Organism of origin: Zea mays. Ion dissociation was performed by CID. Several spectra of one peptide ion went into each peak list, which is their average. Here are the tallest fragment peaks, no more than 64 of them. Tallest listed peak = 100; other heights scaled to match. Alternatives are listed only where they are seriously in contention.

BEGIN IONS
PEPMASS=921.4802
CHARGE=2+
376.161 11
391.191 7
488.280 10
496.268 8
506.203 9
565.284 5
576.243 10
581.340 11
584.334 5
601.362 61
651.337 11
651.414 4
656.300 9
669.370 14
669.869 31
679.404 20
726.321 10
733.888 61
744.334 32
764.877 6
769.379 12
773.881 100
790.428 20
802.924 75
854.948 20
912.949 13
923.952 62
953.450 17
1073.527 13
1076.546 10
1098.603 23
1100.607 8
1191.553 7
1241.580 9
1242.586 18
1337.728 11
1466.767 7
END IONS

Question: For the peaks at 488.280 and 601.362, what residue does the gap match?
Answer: They sit 113.082 apart, and that matches leucine or isoleucine (L/I) (residue mass 113.084).

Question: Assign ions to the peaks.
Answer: 601.362: b5; 733.888: b14^2; 744.334: y7; 1098.603: b10; 790.428: b15^2; 854.948: b16^2; 669.370: b13^2; 912.949: prec-17^2; 1337.728: b13; 576.243: y5; 726.321: y7-18; 488.280: b4; 1241.580: y12; 1466.767: b14; 584.334: b5-17

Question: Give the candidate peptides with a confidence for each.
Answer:
1) KYPVLPTLADPAAELED [99%]

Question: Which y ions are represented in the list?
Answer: y5, y7 and y12.

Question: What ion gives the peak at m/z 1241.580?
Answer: The ion y12 gives the peak at m/z 1241.580; it corresponds to the last 12 residues (PTLADPAAELED), charge 1+.